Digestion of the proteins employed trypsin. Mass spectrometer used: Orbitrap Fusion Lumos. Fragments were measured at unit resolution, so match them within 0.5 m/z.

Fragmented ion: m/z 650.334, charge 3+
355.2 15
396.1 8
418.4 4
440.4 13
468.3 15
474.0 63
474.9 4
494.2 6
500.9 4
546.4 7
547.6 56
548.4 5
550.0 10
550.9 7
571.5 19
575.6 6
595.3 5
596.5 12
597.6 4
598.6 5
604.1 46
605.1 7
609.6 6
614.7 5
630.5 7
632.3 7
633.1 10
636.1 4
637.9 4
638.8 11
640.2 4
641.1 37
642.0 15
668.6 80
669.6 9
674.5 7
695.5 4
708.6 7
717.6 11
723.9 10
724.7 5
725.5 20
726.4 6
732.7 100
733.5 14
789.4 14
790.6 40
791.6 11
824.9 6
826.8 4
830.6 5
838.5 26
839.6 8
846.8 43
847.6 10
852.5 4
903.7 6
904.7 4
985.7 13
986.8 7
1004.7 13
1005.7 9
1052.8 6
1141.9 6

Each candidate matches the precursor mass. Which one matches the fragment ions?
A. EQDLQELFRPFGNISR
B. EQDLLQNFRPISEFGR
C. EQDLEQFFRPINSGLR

Choice A (EQDLQELFRPFGNISR). How many b and y ions match? 11 for A, 5 for B and 6 for C.

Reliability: high
Peak identities:
y12++ 732.7
y11++ 668.6
y8++ 474.0
y9++ 547.6
y10++ 604.1
y14++ 846.8
y7 790.6
b6-H2O 725.5
b9-H2O++ 571.5
b3-H2O 355.2
b4-H2O 468.3
y13++ 789.4
y7 M+1 791.6
y5 546.4